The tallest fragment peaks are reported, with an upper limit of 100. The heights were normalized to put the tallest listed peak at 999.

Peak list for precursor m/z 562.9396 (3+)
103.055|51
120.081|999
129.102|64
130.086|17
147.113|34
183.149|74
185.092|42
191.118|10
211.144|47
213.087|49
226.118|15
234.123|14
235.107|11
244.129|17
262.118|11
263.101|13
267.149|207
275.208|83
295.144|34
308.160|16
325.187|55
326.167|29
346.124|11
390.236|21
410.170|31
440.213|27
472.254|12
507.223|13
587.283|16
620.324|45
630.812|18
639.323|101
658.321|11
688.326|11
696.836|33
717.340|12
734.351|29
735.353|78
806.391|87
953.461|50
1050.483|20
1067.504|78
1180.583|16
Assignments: imm(F) (120.081) | a2 (267.149) | y11++ (639.323) | y7 (806.391) | y2 (275.208) | y6 (735.353) | int PL-CO (183.149) | y1-H2O (129.102) | int PLN (325.187) | y8 (953.461) | int DP (213.087) | int PL (211.144) | y5 (620.324) | int DP-CO (185.092) | y1 (147.113) | b2 (295.144) | y12++ (696.836) | b3 (410.170) | b6 (734.351) | int DPLN (440.213) | y3 (390.236) | y9-NH3 (1050.483) | y11-NH3++ (630.812) | y1-NH3 (130.086) | int DK (244.129) | y10 (1180.583) | int NF-CO (234.123) | int FD (263.101) | b4 (507.223) | int PLNF (472.254) | y6-H2O (717.340) | int NF (262.118) | int FD-CO (235.107) | y12-NH3++ (688.326) | int DTE (346.124) | int PLNFAD (658.321)
Sequence: FFDPLNFADTEDKK [99%]
Molecular formula: C78H111N17O25; Calculated mass: 1685.7937 Da; Error: +1.9 ppm; Share of listed intensity explained: 92%; Backbone bonds with an ion: 10 of 13; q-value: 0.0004; Protein: Chlorophyll a-b binding protein, chloroplastic (LOC112289669, A9T2F8); Protein positions: 229-242; Order not fixed by the main ion series: L5-N6, T10-E11

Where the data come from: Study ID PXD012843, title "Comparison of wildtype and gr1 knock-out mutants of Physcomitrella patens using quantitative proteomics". Sample from Physcomitrium patens. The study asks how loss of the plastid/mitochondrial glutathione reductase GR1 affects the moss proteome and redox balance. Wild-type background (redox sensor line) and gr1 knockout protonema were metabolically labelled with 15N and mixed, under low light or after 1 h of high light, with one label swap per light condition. Peptides were generated by digestion with trypsin. Spectra from Q Exactive, fragmentation method HCD.